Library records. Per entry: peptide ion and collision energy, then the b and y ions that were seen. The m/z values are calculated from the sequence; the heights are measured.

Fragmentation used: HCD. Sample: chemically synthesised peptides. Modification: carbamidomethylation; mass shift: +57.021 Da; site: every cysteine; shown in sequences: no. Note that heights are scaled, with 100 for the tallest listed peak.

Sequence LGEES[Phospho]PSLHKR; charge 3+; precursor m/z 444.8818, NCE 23
171.113	9	b(2)
175.119	2	y(1)
300.155	2	b(3)
369.224	11	y(6)++
429.198	1	b(4)
440.273	2	y(3)
452.724	4	y(7)++
517.245	4	y(8)++
581.766	11	y(9)++
610.277	100	y(10)++
737.442	3	y(6)

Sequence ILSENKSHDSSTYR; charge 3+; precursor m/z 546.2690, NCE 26
227.175	12	b(2)
512.757	2	b(9)++
597.779	5	y(10)++
613.294	4	y(5)
662.300	4	y(11)++
705.816	100	y(12)++
728.321	3	y(6)
762.358	22	y(13)++
865.380	1	y(7)
952.412	3	y(8)

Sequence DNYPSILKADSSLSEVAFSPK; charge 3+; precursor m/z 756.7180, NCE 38
147.113	21	y(1)
230.077	100	b(2)
244.166	55	y(2)
331.198	33	y(3)
393.140	8	b(3)
478.266	11	y(4)
549.303	22	y(5)
648.372	16	y(6)
733.380	5	y(14)++
777.414	10	y(7)
864.446	22	y(8)
938.507	4	y(18)++
977.530	6	y(9)
1064.562	5	y(10)
1151.594	4	y(11)
1266.621	7	y(12)
1337.658	13	y(13)
1465.753	4	y(14)

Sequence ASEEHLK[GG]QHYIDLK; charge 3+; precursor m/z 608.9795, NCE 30
147.113	28	y(1)
159.076	8	b(2)
260.197	71	y(2)
288.119	2	b(3)
375.224	4	y(3)
394.719	3	y(6)++
417.162	2	b(4)
488.308	3	y(4)
554.221	7	b(5)
579.817	4	y(8)++
587.784	10	b(9)++
636.359	9	y(9)++
651.371	6	y(5)
667.305	7	b(6)
669.315	12	b(10)++
704.888	16	y(10)++
725.857	7	b(11)++
769.410	9	y(11)++
783.371	100	b(12)++
788.430	4	y(6)
833.931	9	y(12)++
839.913	8	b(13)++
877.447	13	y(13)++
909.442	5	b(7)
1037.501	3	b(8)

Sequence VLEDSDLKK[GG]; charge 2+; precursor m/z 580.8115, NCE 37
213.160	76	b(2)
261.156	45	y(1)
389.251	100	y(2)
502.335	68	y(3)
617.362	17	y(4)
704.394	36	y(5)
819.421	62	y(6)
948.463	86	y(7)
1061.547	19	y(8)

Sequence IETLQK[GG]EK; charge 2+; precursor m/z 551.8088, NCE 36
147.113	10	y(1)
243.134	58	b(2)
276.155	7	y(2)
344.182	21	b(3)
518.293	49	y(3)
646.352	34	y(4)
759.436	37	y(5)
860.484	100	y(6)
989.526	35	y(7)

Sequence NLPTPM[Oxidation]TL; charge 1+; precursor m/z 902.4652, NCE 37
228.134	8	b(2)
233.150	10	y(2)
325.187	9	b(3)
380.185	15	y(3)
477.238	100	y(4)
578.285	6	y(5)
675.338	5	y(6)
788.422	2	y(7)

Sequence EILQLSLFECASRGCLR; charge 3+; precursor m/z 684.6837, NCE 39
175.119	40	y(1)
243.134	44	b(2)
288.203	6	y(2)
331.182	1	y(5)++
356.218	6	b(3)
374.698	1	y(6)++
410.216	3	y(7)++
448.234	3	y(3)
484.277	2	b(4)
490.232	31	y(8)++
505.255	16	y(4)
554.753	12	y(9)++
628.287	33	y(10)++
684.829	31	y(11)++
728.345	99	y(12)++
748.388	2	y(6)
784.887	100	y(13)++
848.917	49	y(14)++
905.459	45	y(15)++
979.456	2	y(8)
1108.499	2	y(9)

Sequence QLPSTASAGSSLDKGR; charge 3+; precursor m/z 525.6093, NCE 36
175.119	8	y(1)
180.621	1	y(3)++
232.140	14	y(2)
238.135	2	y(4)++
242.150	24	b(2)
294.677	2	y(5)++
338.193	10	y(6)++
360.235	83	y(3)
381.709	8	y(7)++
410.220	15	y(8)++
445.738	17	y(9)++
475.262	25	y(4)
489.254	33	y(10)++
524.773	27	y(11)++
575.297	26	y(12)++
588.346	17	y(5)
618.813	30	y(13)++
667.339	48	y(14)++
675.378	27	y(6)
762.410	29	y(7)
819.432	100	y(8)
890.469	58	y(9)
977.501	77	y(10)
1048.538	34	y(11)
1149.586	21	y(12)
1236.618	19	y(13)

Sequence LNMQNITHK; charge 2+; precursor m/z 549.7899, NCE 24
147.113	44	y(1)
228.134	87	b(2)
284.172	17	y(2)
359.175	14	b(3)
370.706	1	y(6)++
385.219	33	y(3)
436.226	46	y(7)++
476.737	1	b(8)++
487.233	7	b(4)
493.248	81	y(8)++
498.303	7	y(4)
601.276	7	b(5)
612.346	33	y(5)
714.360	9	b(6)
740.405	44	y(6)
815.408	3	b(7)
871.445	100	y(7)
952.467	13	b(8)
985.488	16	y(8)